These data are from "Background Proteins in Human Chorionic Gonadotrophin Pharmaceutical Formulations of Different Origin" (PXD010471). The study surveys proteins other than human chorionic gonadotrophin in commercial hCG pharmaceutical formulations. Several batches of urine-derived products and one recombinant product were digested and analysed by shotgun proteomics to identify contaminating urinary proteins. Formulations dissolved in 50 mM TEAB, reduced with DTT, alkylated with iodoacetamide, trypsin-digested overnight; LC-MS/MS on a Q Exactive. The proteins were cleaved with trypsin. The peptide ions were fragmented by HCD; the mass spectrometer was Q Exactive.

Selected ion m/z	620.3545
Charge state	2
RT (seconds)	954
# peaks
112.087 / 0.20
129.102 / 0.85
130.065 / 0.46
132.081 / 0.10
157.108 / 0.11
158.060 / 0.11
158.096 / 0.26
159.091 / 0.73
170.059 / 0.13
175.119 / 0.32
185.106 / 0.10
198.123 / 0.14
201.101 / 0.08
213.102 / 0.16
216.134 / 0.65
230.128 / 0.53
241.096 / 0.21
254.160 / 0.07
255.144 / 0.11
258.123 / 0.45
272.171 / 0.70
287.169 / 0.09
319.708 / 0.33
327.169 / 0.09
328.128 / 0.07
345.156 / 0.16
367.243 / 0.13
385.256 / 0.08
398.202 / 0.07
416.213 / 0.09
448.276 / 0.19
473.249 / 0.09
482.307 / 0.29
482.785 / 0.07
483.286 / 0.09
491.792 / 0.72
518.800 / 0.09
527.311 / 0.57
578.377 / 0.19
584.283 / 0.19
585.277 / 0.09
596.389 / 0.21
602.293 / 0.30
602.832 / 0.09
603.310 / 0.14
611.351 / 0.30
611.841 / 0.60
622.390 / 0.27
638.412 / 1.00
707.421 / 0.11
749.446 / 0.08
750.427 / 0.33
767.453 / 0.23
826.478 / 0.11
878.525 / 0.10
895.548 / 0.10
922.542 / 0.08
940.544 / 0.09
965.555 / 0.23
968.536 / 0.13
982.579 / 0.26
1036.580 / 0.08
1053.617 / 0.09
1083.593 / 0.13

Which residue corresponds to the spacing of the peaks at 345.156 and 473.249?
The spacing comes out at 128.093. That corresponds to lysine (K), residue mass 128.095.

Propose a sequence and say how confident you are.
WASKEPLRPR
How sure: near certain, 99%

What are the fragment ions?
R-NH3 immonium (112.087); y1-H2O (157.108); W immonium (159.091); y1 (175.119); int. SK-H2O (198.123); int. SK (216.134); a2 (230.128); y2-H2O (254.160); y2-NH3 (255.144); b2 (258.123); y2 (272.171); int. ASK (287.169); y5²⁺ (319.708); b3 (345.156); int. PLR (367.243); b7-NH3²⁺ (398.202); int. ASKE (416.213); y7²⁺ (448.276); b4 (473.249); y8-H2O²⁺ (482.785); y8-NH3²⁺ (483.286); y8²⁺ (491.792); y9-NH3²⁺ (518.800); y9²⁺ (527.311); b5-H2O (584.283); b5 (602.293); parent-H2O²⁺ (611.351); parent-NH3²⁺ (611.841); y5 (638.412); y6-H2O (749.446); y6-NH3 (750.427); y6 (767.453); y7-NH3 (878.525); y7 (895.548); y8-NH3 (965.555); b8 (968.536); y8 (982.579); y9-NH3 (1036.580); y9 (1053.617)